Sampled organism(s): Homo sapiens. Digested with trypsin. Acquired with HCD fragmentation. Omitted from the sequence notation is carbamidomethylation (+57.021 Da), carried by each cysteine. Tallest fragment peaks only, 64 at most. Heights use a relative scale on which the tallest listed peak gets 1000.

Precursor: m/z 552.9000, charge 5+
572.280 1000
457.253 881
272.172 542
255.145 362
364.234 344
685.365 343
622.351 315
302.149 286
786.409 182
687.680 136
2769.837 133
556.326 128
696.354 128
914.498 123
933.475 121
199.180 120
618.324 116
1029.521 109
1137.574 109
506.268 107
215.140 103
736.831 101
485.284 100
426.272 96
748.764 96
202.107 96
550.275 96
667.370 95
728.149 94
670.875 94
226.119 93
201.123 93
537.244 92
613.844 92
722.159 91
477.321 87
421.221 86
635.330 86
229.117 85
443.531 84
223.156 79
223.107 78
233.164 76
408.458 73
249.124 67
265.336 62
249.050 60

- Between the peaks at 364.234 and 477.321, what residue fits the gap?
  The residue matching the gap of 113.087 is leucine or isoleucine (L/I), residue mass 113.084.

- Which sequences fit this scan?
  ILHIKHWLDSPWPGFFTLDGQPR (confidence 90%)

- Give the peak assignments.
  272.17 y2 | 457.25 y4 | 572.28 y5 | 685.37 y6 | 786.41 y7 | 933.48 y8 | 1137.57 y10 | 364.23 b3 | 477.32 b4 | 622.35 b10++ | 670.88 b11++ | 914.50 b15++ | 255.15 y2-NH3 | 613.84 b10-NH3++ | 199.18 a2 | 201.12 int LD-CO | 215.14 int TL | 226.12 int QP | 229.12 int LD | 249.12 int FT | 302.15 int PGF

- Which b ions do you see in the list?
  b3, b4, b10, b11 and b15.